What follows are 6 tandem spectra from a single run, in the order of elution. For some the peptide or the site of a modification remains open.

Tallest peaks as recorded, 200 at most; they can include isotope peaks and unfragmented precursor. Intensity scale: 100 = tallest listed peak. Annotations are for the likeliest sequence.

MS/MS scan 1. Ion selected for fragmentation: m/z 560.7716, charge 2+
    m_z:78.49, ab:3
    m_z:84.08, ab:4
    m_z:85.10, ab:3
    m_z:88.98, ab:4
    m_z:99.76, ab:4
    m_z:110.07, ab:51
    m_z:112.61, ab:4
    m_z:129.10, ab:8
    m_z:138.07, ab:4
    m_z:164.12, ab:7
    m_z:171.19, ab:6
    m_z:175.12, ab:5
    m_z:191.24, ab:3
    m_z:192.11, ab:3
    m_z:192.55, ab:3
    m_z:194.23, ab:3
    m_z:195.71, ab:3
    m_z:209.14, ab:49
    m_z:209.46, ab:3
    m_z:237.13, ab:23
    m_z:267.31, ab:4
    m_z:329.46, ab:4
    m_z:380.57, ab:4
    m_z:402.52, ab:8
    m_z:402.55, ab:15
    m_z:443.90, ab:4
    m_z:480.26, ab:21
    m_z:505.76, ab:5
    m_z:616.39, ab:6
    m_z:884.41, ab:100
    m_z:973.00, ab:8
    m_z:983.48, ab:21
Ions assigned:
  175.12 y1 +R
  480.26 y4 +SAF
  884.41 y8
  983.48 y9 +V
  237.13 b2 +HV
  209.14 a2
  110.07 imm H
ID: HVTSTDSAFR
Confidence in the match: probable
Lower-ranked matches: n/a
PTMs: none | Formula: C47H73N15O17 | Precursor error: -2.0 ppm | From protein: RING-type domain-containing protein (A0A5K4FFL7)

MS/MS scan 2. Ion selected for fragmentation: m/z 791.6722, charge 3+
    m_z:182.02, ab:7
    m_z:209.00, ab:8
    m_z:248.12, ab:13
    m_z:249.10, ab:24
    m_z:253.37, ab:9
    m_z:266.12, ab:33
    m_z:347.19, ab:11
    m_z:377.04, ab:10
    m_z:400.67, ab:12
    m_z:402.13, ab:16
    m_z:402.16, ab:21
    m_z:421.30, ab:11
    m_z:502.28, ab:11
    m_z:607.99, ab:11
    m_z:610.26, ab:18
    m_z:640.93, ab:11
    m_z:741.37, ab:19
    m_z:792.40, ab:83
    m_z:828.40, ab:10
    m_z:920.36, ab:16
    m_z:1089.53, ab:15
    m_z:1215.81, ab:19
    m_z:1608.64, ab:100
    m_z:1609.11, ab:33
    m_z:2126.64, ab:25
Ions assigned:
  347.19 y3 +AEK
  1089.53 y9
  266.12 b2 +HQ
  610.26 b5 +TNE
  248.12 b2-H2O
  249.10 b2-NH3
ID: HQTNESVDEEDDNDRIEAEK
Confidence in the match: possible
Lower-ranked matches: n/a

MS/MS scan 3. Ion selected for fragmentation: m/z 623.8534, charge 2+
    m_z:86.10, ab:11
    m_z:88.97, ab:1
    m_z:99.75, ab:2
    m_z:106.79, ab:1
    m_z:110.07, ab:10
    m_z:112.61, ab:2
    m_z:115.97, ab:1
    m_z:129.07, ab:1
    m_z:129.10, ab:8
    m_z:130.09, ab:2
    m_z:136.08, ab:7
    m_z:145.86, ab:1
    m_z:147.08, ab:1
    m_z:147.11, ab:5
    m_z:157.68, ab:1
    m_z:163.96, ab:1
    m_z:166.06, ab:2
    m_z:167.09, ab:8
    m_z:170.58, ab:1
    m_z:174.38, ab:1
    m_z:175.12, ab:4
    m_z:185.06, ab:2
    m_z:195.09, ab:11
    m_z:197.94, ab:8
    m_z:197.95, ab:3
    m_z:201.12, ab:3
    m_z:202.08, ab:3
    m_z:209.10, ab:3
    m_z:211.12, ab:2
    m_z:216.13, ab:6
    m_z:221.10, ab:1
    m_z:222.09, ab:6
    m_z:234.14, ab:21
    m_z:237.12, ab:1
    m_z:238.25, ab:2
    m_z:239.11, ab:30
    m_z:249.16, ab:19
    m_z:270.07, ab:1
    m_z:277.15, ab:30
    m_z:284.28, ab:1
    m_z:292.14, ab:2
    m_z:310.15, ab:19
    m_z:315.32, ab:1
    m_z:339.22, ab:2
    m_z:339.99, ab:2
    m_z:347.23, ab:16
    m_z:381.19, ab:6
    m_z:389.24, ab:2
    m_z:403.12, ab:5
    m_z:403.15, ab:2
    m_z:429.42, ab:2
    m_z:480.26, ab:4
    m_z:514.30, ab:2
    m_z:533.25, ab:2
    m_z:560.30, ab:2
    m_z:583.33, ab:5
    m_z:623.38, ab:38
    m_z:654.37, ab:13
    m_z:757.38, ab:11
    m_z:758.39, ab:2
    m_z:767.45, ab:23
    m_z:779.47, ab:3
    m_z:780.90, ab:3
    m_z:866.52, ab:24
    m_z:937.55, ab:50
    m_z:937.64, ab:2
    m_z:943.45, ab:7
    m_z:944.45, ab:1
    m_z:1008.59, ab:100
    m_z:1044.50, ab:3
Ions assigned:
  175.12 y1 +R
  583.33 y5
  654.37 y6 +A
  767.45 y7 +I
  866.52 y8 +V
  937.55 y9 +A
  1008.59 y10 +A
  239.11 b2 +TH
  310.15 b3 +A
  381.19 b4 +A
  480.26 b5 +V
  221.10 b2-H2O
  292.14 b3-H2O
  211.12 a2
  201.12 internal-TV
  209.10 internal-HA
  86.10 imm L/I
  110.07 imm H
ID: THAAVIAHTVAR
Confidence in the match: confident
Lower-ranked matches: n/a
PTMs: none | Formula: C54H91N19O15 | Precursor error: -1.6 ppm

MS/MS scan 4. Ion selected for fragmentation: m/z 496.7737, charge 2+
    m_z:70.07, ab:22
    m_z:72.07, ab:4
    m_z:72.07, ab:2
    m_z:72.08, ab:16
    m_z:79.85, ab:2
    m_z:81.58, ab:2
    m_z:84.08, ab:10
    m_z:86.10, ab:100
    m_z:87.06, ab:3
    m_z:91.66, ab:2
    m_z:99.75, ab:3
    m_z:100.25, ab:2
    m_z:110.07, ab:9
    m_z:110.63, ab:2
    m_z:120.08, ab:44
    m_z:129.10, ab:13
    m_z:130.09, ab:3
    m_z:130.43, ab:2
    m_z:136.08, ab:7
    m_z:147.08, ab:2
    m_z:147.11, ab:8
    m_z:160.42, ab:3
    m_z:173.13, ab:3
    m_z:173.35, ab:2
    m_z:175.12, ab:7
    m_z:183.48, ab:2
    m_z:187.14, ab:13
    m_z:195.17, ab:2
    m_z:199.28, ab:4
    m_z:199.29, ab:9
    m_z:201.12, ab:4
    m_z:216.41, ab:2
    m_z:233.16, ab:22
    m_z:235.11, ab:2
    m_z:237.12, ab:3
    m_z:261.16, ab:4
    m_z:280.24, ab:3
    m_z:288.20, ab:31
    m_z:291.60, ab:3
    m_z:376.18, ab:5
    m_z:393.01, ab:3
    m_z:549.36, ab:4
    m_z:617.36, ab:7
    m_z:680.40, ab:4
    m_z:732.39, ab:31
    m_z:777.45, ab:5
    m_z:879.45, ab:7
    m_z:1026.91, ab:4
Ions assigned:
  175.12 y1 +R
  288.20 y2 +L
  617.36 y5 +LTD
  732.39 y6 +D
  879.45 y7 +F
  261.16 b2 +LF
  376.18 b3 +D
  233.16 a2
  86.10 imm L/I
  120.08 imm F
ID: LFDLTDLR
Confidence in the match: confident
Lower-ranked matches: n/a
PTMs: none | Formula: C45H73N11O14 | Precursor error: -1.0 ppm

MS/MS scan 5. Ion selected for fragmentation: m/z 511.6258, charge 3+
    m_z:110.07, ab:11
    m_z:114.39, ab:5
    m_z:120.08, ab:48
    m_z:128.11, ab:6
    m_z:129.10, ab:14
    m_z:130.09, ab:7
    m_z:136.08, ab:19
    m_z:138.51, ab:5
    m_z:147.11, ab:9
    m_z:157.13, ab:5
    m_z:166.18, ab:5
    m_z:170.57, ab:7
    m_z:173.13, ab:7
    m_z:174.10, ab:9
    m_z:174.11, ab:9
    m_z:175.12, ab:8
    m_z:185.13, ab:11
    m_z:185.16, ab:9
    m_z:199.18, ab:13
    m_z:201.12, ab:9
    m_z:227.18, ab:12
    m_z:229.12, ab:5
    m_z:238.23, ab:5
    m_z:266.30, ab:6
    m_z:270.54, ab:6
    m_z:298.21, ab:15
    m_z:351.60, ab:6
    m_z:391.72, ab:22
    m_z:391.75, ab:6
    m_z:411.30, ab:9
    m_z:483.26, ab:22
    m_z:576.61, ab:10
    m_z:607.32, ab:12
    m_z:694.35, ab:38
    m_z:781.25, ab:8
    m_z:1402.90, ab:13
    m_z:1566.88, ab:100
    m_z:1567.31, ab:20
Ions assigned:
  147.11 y1 +K
  607.32 y5
  694.35 y6 +S
  227.18 b2 +LI
  298.21 b3 +A
  411.30 b4 +L
  129.10 y1-H2O
  130.09 y1-NH3
  199.18 a2
  120.08 imm F
ID: LIALVESLSGQQFK
Confidence in the match: probable
Lower-ranked matches: n/a
PTMs: none | Formula: C70H117N17O21 | Precursor error: -3.5 ppm

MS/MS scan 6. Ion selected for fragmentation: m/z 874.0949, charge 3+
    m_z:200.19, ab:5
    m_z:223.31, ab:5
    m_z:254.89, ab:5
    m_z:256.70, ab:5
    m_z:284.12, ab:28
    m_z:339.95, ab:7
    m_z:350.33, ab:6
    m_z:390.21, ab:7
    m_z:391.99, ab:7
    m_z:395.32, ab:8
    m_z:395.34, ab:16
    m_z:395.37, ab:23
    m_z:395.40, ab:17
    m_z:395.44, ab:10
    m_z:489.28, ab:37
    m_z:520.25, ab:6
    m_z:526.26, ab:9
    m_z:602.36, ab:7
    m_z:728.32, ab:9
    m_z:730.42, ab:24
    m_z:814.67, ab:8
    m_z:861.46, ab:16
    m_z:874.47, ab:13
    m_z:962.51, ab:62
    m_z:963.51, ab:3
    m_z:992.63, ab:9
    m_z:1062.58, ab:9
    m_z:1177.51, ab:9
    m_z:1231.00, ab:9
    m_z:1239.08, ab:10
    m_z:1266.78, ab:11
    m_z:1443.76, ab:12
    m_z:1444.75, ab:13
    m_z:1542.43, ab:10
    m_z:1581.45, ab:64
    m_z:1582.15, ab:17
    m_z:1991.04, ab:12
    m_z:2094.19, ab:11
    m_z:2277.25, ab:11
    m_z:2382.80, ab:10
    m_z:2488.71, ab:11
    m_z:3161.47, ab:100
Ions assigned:
  390.21 y3 +QSR
  489.28 y4 +V
  602.36 y5 +I
  730.42 y6 +Q
  861.46 y7 +M
  962.51 y8 +T
  1443.76 y13
  728.32 b8
  1177.51 b12
  284.12 internal-PAD
  526.26 internal-PSGGNL
  963.51 y8 13C
  1444.75 y13 13C
ID: SDPSGGNLANTYPADVVTMQIVQSR
Confidence in the match: probable
Lower-ranked matches: n/a
PTMs: none | Formula: C110H178N32O40S | Precursor error: +1.1 ppm | From protein: Eukaryotic translation initiation factor 3 subunit G (A0A5K4F5N0)

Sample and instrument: The sample derives from Schistosoma mansoni. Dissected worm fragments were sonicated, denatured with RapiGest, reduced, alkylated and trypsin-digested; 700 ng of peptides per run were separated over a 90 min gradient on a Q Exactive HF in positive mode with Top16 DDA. Sample details: material: esophageal fragment of adult worm; time: adult, 45 days after mouse infection. Digestion of the proteins employed trypsin. Source instrument: Q Exactive HF.